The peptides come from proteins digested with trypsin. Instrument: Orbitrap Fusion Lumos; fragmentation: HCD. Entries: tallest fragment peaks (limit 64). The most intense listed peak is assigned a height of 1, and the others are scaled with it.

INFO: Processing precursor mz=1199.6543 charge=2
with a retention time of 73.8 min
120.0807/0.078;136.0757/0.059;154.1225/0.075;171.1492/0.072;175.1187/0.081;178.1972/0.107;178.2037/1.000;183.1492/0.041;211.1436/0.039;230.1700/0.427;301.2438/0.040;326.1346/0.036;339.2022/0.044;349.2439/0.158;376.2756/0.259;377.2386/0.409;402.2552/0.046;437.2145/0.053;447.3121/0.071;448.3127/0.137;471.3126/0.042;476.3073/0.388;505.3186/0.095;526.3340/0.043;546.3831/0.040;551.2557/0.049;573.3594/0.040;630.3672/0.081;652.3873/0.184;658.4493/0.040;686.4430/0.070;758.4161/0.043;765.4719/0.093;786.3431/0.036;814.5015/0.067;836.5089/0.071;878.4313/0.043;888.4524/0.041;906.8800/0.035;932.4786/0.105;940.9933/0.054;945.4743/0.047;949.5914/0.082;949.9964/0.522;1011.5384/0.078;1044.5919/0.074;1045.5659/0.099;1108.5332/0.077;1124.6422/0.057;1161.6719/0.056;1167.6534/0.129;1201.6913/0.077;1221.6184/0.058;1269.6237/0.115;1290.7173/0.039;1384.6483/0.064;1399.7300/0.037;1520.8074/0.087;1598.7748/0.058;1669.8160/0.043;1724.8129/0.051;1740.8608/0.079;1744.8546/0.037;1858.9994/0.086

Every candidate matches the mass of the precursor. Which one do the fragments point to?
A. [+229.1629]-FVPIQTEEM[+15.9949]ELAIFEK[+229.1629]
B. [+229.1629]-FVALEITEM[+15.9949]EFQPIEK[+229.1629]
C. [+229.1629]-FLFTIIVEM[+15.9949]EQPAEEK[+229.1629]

A, i.e. [+229.1629]-FVPIQTEEM[+15.9949]ELAIFEK[+229.1629].

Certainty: 99%
Interpreted peaks: 376.28 -> y1, 505.32 -> y2, 652.39 -> y3, 765.47 -> y4, 836.51 -> y5, 949.59 -> y6, 1011.54 -> y15++, 377.24 -> b1, 476.31 -> b2, 573.36 -> b3, 686.44 -> b4, 814.50 -> b5, 1044.59 -> b7, 1161.67 -> y8-CH4SO, 1290.72 -> y9-CH4SO, 1520.81 -> y11-CH4SO, 1859.00 -> y14-CH4SO, 349.24 -> a1, 448.31 -> a2, 658.45 -> a4, 1167.65 -> prec-CH4SO++, 339.20 -> int(PIQ), 120.08 -> imm(F), 230.17 -> tag ion